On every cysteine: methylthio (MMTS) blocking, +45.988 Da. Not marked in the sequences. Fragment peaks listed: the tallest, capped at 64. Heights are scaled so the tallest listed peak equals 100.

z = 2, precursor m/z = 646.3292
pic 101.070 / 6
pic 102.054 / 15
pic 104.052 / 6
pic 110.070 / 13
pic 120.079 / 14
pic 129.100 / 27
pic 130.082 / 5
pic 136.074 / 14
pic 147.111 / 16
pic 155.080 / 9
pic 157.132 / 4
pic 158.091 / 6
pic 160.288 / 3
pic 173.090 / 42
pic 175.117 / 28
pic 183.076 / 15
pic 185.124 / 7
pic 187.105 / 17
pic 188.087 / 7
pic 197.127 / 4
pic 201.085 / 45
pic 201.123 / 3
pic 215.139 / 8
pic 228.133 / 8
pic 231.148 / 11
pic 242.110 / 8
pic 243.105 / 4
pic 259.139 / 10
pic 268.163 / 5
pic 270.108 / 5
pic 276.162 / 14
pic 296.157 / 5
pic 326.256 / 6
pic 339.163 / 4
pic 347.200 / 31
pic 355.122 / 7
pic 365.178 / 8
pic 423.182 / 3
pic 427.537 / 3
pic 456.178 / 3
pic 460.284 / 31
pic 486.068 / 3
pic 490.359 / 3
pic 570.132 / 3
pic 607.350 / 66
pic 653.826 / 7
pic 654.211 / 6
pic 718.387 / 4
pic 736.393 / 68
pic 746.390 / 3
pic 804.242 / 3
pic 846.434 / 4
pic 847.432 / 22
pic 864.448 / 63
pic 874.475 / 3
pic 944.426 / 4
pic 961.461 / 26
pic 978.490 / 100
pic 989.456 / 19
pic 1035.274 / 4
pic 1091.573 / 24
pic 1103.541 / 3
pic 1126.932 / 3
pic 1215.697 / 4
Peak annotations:
175.117	y1 +R
276.162	y2 +T
347.200	y3 +A
460.284	y4 +L
607.350	y5 +F
736.393	y6 +E
864.448	y7 +Q
978.490	y8 +N
1091.573	y9 +L
201.085	b2 +EA
158.091	y1-NH3
259.139	y2-NH3
718.387	y6-H2O
846.434	y7-H2O
961.461	y8-NH3
183.076	b2-H2O
296.157	b3-H2O
102.054	a1
173.090	a2
228.133	internal-LN
243.105	internal-NQ
101.070	Q immonium
120.079	F immonium
Proposed peptide: EALNQEFLATR
Confidence: 99%
Other possibilities: n/a
PTMs: none; Chemical formula: C56H90N16O19; Monoisotopic mass: 1290.6568 Da; Precursor mass error: -10.0 ppm; From protein: Peripherin (Prph, P15331); Protein's organism: Mus musculus; Termini: one end was not made by the enzyme

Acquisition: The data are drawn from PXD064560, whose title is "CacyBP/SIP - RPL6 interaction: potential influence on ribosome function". The sample was taken from Mus musculus. Sample conditions: strain: NB2a neuroblastoma cell line; material: cell lysate. The proteins underwent trypsin digestion.